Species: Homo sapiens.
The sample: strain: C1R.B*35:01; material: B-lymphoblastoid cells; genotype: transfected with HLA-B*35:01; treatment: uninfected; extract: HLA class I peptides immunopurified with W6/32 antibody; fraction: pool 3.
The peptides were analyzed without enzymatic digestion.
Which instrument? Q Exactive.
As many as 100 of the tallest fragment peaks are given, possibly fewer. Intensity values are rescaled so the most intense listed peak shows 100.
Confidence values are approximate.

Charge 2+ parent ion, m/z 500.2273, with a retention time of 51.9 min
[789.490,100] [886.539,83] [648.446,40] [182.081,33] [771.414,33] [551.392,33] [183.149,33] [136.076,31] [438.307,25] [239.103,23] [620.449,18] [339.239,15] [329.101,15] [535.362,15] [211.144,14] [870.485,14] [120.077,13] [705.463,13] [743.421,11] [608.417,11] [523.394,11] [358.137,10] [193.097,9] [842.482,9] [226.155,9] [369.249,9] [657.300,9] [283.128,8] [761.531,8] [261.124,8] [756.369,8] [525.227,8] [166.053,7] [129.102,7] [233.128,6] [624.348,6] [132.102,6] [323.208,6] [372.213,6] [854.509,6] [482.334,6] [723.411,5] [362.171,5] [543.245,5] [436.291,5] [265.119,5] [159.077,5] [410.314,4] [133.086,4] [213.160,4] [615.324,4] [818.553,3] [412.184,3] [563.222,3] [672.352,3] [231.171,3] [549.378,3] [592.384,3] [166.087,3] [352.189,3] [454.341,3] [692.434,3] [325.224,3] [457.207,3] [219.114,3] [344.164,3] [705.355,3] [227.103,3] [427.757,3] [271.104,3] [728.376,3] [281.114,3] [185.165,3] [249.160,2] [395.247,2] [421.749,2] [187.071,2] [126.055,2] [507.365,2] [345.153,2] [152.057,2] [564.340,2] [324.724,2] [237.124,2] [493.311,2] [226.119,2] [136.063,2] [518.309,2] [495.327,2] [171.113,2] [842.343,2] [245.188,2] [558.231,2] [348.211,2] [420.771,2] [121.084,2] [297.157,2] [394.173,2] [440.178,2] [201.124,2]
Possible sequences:
#1 DANGVPYTY [high, 90%]
Chemical formula: C45H62N10O16
Error: +5.5 ppm
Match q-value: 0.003
Source protein: Zinc finger protein 580 (ZNF580, Q9UK33)
Location: 57-65
Organism: Homo sapiens
Peaks accounted for: 136.076: imm. Y, 159.077: a_2, 182.081: y_1, 187.071: b_2, 265.119: y_2-H2O, 283.128: y_2, 358.137: b_4, 440.178: b_5-NH3, 457.207: b_5, 543.245: y_4
Probably mixed in: LPPKIVIGY, charge 2, m/z 500.32; its peaks: 211.144: b_2, 239.103: y_2, 352.189: y_3, 436.291: b_4, 549.378: b_5, 564.340: y_5, 648.446: b_6, 692.434: y_6, 761.531: b_7, 789.490: y_7, 818.553: b_8, 886.539: y_8